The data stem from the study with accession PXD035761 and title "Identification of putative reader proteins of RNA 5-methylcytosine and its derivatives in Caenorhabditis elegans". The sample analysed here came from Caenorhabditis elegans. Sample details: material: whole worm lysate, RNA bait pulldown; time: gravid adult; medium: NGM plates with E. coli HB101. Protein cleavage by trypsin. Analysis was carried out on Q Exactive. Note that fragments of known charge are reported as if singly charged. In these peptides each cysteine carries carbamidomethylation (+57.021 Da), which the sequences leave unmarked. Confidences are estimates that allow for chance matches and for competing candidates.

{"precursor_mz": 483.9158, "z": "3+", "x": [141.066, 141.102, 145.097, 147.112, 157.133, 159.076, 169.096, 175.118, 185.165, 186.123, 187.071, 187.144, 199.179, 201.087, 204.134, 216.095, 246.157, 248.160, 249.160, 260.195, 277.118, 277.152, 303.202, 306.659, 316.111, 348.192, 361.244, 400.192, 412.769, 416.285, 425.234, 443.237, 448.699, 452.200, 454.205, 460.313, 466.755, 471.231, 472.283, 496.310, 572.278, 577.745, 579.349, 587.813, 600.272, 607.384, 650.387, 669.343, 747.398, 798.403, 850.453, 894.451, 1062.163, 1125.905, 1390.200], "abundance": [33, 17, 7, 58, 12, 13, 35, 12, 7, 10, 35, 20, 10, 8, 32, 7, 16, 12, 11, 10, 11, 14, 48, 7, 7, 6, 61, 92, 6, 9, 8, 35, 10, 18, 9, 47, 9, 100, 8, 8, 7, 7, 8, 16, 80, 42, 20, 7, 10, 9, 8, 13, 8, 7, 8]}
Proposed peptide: (fo)-RTNAENEFVTIK
Match confidence: 75%
Competing matches: RT(fo)NAENEFVTIK - 10%
Same sequence; the site is what is uncertain.
From protein: Keratin, type II cytoskeletal 1 (KRT1, P04264)
Assignments under the best match: 147.11 y1; 260.20 y2; 361.24 y3; 460.31 y4; 607.38 y5; 850.45 y7; 400.19 b3; 471.23 b4; 600.27 b5; 454.21 b4-17; 443.24 a4; 572.28 a5; 201.09 AE internal; 216.10 TN internal; 277.12 EF internal; 348.19 FVT internal